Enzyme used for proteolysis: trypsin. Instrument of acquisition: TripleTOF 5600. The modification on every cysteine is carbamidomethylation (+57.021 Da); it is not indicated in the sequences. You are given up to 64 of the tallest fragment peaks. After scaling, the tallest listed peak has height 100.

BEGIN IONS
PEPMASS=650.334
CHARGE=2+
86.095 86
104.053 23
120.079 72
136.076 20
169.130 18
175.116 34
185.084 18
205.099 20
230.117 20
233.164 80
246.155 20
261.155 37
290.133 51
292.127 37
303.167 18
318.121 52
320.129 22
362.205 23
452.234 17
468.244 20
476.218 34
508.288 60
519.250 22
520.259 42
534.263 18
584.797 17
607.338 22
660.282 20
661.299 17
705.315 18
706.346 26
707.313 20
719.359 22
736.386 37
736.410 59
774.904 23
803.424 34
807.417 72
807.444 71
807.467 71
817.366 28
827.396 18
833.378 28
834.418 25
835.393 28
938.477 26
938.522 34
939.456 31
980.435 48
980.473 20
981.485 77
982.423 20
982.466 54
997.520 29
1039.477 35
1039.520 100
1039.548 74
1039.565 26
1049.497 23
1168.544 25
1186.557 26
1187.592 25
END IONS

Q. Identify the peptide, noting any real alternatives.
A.
- IFTMAEVYGIR (99%)

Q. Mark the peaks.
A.
1039.520 → y(9)
86.095 → Imm-L/I
233.164 → a(2)
120.079 → Imm-F
807.444 → y(7)
508.288 → y(4)
736.410 → y(6)
520.259 → y(9)^2
261.155 → b(2)
175.116 → y(1)
938.477 → y(8)
104.053 → Imm-M
362.205 → b(3)
719.359 → y(6)-NH3
136.076 → Imm-Y
584.797 → y(10)-H2O^2

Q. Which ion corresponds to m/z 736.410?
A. m/z 736.410 corresponds to y(6), i.e. the last 6 residues (EVYGIR), charge 1+.

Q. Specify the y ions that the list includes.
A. y1, y4, y6, y7, y8 and y9.

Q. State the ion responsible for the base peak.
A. It is y(9) at m/z 1039.520: the last 9 residues (TMAEVYGIR), charge 1+.